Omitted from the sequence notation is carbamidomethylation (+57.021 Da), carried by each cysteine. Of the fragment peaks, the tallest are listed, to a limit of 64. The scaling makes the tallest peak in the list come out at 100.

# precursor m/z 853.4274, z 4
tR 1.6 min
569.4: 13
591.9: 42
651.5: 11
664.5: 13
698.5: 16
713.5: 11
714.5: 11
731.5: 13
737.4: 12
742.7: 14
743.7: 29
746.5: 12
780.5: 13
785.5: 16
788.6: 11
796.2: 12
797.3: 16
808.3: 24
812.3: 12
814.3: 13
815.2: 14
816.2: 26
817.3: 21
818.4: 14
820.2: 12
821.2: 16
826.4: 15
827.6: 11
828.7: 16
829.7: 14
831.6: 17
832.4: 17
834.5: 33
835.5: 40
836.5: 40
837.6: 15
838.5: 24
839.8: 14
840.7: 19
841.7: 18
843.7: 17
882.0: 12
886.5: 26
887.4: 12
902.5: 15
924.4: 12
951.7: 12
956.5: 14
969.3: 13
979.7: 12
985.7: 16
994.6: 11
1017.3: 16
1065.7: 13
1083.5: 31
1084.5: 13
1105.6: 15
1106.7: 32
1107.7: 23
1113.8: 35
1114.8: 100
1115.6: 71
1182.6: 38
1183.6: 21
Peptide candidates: no confident match

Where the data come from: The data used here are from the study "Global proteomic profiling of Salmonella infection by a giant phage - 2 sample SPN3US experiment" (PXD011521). For digestion, trypsin was used. Data were collected on LTQ Orbitrap Velos. Fragment m/z values are accurate only to about 0.5.